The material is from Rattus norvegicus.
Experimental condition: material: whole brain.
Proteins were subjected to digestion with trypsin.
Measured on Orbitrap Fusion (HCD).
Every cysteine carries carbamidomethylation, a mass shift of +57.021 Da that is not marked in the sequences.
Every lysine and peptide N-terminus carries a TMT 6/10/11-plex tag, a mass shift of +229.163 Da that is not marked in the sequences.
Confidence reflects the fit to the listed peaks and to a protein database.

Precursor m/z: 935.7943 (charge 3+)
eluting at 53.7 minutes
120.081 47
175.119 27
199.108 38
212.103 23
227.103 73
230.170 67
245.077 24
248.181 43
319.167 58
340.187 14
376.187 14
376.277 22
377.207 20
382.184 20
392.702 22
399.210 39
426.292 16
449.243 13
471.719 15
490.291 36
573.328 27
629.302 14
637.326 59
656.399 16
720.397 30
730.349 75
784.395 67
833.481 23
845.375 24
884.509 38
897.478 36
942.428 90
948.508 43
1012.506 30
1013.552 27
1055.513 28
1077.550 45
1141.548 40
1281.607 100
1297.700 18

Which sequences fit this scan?
M(ox)IM(ox)FLDELGNVPELPDTTEHSR (almost certain)

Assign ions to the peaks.
y1 at 175.119, y3 at 399.210, y5 at 629.302, y6 at 730.349, y7 at 845.375, y8 at 942.428, y8(2+) at 471.719, y9 at 1055.513, y11 at 1281.607, b1 at 377.207, b2 at 490.291, b3 at 637.326, b4 at 784.395, b5 at 897.478, b6 at 1012.506, b7 at 1141.548, y3-NH3 at 382.184, b2-CH4SO at 426.292, b3-CH4SO at 573.328, b4-CH4SO at 720.397, b5-CH4SO at 833.481, b6-CH4SO at 948.508, b7-CH4SO at 1077.550, PE-CO internal at 199.108, PE internal at 227.103, DE internal at 245.077, PEL internal at 340.187, FLD internal at 376.187, imm F at 120.081, whole tag at 230.170

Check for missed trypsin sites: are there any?
Missed sites: 0.

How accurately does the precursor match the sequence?
Compared with the calculated m/z (935.7927), the error amounts to +1.7 ppm.

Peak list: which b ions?
b1, b2, b3, b4, b5, b6 and b7.

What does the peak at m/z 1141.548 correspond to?
The signal at m/z 1141.548 corresponds to b7, namely the first 7 residues (MIMFLDE), charge 1+.